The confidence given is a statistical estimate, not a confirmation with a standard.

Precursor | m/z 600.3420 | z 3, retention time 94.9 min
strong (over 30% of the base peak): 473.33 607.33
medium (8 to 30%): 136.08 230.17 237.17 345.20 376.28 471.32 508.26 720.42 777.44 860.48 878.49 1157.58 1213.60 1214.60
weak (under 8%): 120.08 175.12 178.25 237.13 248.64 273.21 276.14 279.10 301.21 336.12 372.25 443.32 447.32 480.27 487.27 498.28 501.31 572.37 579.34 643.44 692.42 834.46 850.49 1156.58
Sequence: [TMT6plex]-DYVLGTYDGIPK[TMT6plex] (confidence 99%)
Chemical formula: C78[13C]8H133N15[15N]2O24 | Precursor mass error: +6.8 ppm | Explained intensity: 86% | Bonds covered: 10 of 11 | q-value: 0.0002 | From protein: Molybdopterin oxidoreductase (Dhaf_1950, B8FR75) | Position in protein: 330-341 | Species: Desulfitobacterium hafniense | Order not shown by the fragments: Y7-D8
Ions assigned: 376.28 [y1] | 473.33 [y2] | 237.17 [y2^2+] | 643.44 [y4] | 345.20 [b1] | 508.26 [b2] | 607.33 [b3] | 720.42 [b4] | 777.44 [b5] | 878.49 [b6] | 1156.58 [b8] | 1213.60 [b9] | 860.48 [b6-H2O] | 480.27 [a2] | 579.34 [a3] | 692.42 [a4] | 850.49 [a6] | 279.10 [internal-YD] | 336.12 [internal-YDG] | 136.08 [imm Y] | 230.17 [tag ion] | 1157.58 [b8 iso1] | 1214.60 [b9 iso1]

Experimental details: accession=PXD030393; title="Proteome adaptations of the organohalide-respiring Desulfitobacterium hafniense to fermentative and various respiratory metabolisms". The specimen is from Desulfitobacterium hafniense DCB-2. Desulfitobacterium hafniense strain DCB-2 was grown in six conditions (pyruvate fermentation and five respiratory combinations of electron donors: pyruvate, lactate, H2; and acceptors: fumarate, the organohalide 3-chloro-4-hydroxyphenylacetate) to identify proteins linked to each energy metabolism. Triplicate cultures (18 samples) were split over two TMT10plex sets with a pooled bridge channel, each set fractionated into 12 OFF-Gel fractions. Digestion protease: trypsin. Spectra were acquired by HCD fragmentation; the instrument was Orbitrap Fusion Lumos.